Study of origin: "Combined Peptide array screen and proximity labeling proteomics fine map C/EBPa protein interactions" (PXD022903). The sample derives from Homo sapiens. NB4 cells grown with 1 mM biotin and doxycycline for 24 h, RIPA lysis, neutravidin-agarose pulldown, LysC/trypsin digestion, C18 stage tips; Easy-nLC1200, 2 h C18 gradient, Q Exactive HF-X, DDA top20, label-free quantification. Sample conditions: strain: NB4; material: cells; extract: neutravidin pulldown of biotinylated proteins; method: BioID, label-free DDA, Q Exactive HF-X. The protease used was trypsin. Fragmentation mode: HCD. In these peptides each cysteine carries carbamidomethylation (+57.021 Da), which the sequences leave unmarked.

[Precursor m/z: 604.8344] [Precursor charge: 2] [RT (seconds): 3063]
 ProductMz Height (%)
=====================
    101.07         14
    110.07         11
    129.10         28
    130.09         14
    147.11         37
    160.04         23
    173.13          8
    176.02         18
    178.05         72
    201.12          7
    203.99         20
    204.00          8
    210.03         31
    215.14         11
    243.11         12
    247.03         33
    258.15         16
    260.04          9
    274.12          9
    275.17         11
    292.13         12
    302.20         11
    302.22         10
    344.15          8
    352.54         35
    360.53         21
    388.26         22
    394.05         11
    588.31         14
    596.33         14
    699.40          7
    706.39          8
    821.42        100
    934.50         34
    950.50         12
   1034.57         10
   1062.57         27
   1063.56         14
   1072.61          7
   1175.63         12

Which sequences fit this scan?
1) (-17.03)-QIREPVDLQK - high, 99%

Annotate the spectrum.
147.11 = y1 | 275.17 = y2 | 388.26 = y3 | 699.40 = y6 | 706.39 = b6 | 821.42 = b7 | 934.50 = b8 | 1062.57 = b9 | 129.10 = y1-H2O | 130.09 = y1-NH3 | 258.15 = y2-NH3 | 1034.57 = a9 | 596.33 = p-NH3++ | 101.07 = Imm-Q